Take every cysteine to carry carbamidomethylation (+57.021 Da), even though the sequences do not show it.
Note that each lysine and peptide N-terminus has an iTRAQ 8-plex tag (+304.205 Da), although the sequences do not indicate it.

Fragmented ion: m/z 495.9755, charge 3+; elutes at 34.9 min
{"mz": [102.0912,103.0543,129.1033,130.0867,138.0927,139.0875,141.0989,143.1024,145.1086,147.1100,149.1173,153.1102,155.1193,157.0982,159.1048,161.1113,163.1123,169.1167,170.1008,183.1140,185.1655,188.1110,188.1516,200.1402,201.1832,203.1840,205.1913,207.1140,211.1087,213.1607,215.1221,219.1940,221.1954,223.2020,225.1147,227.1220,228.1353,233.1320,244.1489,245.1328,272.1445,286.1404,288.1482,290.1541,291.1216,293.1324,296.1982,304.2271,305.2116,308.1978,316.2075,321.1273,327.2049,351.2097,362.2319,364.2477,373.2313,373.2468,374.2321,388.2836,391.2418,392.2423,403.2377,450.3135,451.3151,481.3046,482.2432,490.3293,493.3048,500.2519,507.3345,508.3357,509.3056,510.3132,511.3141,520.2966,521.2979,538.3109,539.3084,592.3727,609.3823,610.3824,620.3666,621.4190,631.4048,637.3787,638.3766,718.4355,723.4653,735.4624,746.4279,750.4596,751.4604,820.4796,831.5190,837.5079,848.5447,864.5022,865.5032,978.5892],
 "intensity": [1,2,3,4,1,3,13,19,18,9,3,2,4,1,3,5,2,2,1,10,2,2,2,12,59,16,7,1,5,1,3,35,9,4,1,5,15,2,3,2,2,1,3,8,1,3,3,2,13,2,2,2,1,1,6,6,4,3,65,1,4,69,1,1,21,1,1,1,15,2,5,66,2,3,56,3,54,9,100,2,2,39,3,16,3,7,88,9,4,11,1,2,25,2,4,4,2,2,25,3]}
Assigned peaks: 451.32 (y1+) | 508.34 (y2+) | 621.42 (y3+) | 735.46 (y4+) | 848.54 (y5+) | 392.24 (b1+) | 539.31 (b2+) | 638.38 (b3+) | 751.46 (b4+) | 865.50 (b5+) | 978.59 (b6+) | 490.33 (y2-H2O+) | 718.44 (y4-NH3+) | 831.52 (y5-NH3+) | 521.30 (b2-H2O+) | 620.37 (b3-H2O+) | 364.25 (a1+) | 511.31 (a2+) | 610.38 (a3+) | 723.47 (a4+) | 837.51 (a5+) | 305.21 (tag ion)
Interpretation: SFVLNLGK, probability 99%
Modified residues: only the fixed ones
Molecular formula: C55[13C]14H116N16[15N]2O17
Calculated monoisotopic mass: 1484.9176 Da
Precursor error: -8.7 ppm
Matched intensity: 57%
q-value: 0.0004
Observed mass: 1484.905 Da
Residues the ladder does not order: none

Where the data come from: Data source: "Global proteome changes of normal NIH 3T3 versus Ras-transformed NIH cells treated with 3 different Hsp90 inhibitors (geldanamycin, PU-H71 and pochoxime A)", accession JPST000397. In terms of species, the sample is from Mus musculus. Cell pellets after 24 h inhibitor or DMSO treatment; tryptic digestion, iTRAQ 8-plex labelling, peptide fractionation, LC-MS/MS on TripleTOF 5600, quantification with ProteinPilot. Recorded for this sample: material: cultured fibroblast cells; time: 24 h treatment; medium: DMEM with 10% fetal bovine serum; mixed in run: normal NIH-3T3 and Ras-transformed NIH-3T3 cells treated with vehicle (DMSO), geldanamycin, PU-H71 or pochoxime A. Protein digestion was performed with trypsin. Instrument for these spectra: TripleTOF 5600.